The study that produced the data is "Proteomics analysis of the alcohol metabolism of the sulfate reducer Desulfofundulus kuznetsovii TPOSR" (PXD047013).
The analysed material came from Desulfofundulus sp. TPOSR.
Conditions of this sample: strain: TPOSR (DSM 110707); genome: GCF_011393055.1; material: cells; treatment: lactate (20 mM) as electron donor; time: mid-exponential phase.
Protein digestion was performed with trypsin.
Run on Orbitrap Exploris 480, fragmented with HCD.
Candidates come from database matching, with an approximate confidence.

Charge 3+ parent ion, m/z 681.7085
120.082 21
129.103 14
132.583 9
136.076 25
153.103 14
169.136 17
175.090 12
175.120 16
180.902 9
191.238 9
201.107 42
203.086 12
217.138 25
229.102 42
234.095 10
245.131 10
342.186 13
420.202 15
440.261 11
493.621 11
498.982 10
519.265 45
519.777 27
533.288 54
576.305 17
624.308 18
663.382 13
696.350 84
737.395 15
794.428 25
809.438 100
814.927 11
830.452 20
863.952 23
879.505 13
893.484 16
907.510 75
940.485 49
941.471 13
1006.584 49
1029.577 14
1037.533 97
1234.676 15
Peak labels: Imm-Y (136.076) | y1 (175.120) | internal PM-CO (201.107) | a2 (217.138) | internal PM (229.102) | b2 (245.131) | internal PML (342.186) | y3 (420.202) | y8^2 (519.265) | y4 (533.288) | b5 (624.308) | y5 (696.350) | b6 (737.395) | b7 (794.428) | y6 (809.438) | b8 (907.510) | y7 (940.485) | b9 (1006.584) | y8 (1037.533) | b11 (1234.676)
Assignment: LMLEHLGLVPMLYLNMR (confident)
Mods: none | Molecular formula: C93H155N23O22S3 | Error: +7.7 ppm | Cleavages seen: 12 of 16 | Protein match: Nicotinate-nucleotide--dimethylbenzimidazole phosphoribosyltransferase (cobT, A0A1M6EZJ1) | Position in protein: 297-313 | Neutral mass: 2042.104 Da | Order not fixed by the main ion series: L1-M2, L3-H5, N15-M16